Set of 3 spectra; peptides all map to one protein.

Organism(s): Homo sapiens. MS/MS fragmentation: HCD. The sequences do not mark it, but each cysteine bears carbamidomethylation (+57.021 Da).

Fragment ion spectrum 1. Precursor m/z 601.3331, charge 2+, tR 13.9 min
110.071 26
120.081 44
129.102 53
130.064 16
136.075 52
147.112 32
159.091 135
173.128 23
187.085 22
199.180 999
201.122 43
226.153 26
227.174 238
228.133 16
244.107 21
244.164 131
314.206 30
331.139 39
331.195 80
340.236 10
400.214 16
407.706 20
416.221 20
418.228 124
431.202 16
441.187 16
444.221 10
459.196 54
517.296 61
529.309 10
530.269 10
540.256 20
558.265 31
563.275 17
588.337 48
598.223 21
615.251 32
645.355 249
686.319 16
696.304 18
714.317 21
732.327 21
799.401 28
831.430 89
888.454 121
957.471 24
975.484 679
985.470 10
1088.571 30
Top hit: LISGWGAVSSPK [99%]
Fragment ions: 199.180 (a2); 975.484 (y10); 645.355 (y7); 227.174 (b2); 159.091 (Imm-W); 244.164 (y2); 418.228 (y4); 888.454 (y9); 831.430 (y8); 331.195 (y3); 517.296 (y5); 129.102 (y1-18); 588.337 (y6); 201.122 (internal-IS); 331.139 (internal-SGW); 147.112 (y1); 314.206 (b3); 1088.571 (y11); 226.153 (y2-18); 957.471 (y10-18); 173.128 (internal-IS-28); 244.107 (internal-GW); 407.706 (y8-17^2+); 416.221 (y8^2+); 400.214 (y4-18); 228.133 (internal-GAV); 444.221 (internal-ISGW)

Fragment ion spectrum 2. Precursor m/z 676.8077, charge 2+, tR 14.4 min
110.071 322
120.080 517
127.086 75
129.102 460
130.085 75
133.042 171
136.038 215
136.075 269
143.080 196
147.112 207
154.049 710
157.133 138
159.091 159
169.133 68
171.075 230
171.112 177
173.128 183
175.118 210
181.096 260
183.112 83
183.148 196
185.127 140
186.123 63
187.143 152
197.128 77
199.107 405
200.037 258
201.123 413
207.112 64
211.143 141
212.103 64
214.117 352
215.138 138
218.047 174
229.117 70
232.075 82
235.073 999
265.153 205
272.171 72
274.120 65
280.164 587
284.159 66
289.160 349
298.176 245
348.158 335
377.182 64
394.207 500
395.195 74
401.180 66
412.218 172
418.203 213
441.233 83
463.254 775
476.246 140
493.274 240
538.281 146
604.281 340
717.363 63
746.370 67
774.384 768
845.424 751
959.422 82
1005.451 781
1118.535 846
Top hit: SM[+15.9949]LCAGLWEGGR [99%]
Fragment ions: 235.073 (b2); 1118.535 (y10); 1005.451 (y9); 774.384 (y7); 845.424 (y8); 289.160 (y3); 604.281 (y5); 348.158 (b3); 171.075 (b2-64); 418.203 (y4); 175.118 (y1); 133.042 (Imm-C(cam)); 159.091 (Imm-W); 284.159 (b3-64); 717.363 (y6)

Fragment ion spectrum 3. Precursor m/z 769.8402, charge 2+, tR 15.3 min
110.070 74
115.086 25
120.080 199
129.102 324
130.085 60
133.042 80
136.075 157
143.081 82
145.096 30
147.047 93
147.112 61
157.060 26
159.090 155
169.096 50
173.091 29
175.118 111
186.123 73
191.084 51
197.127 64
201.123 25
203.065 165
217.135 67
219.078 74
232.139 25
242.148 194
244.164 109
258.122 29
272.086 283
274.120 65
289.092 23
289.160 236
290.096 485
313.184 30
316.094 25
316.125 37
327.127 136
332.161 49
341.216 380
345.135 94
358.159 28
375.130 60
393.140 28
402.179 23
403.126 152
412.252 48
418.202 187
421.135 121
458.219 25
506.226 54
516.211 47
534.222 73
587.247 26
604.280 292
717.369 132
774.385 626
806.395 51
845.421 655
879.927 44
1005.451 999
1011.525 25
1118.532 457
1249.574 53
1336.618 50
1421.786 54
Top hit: SDSMLCAGLWEGGR [99%]
Fragment ions: 1005.451 (y9); 845.421 (y8); 774.385 (y7); 290.096 (b3); 1118.532 (y10); 604.280 (y5); 272.086 (b3-18); 289.160 (y3); 242.148 (internal-AGL); 418.202 (y4); 203.065 (b2); 159.090 (Imm-W); 403.126 (b4-18); 717.369 (y6); 421.135 (b4); 175.118 (y1); 133.042 (Imm-C(cam)); 219.078 (internal-SM); 534.222 (b5); 274.120 (internal-LC); 506.226 (a5); 1249.574 (y11); 191.084 (internal-SM-28); 332.161 (internal-SML); 516.211 (b5-18); 316.125 (internal-WE); 393.140 (a4); 232.139 (y2); 289.092 (internal-CAG); 402.179 (internal-LCAG)

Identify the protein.
Kallikrein-9 (KLK9, Q9UKQ9).

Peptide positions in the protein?
LISGWGAVSSPK (144-155), SDSMLCAGLWEGGR (184-197), SMLCAGLWEGGR (186-197).

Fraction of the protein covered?
Together they cover 26 out of 250 residues (10%).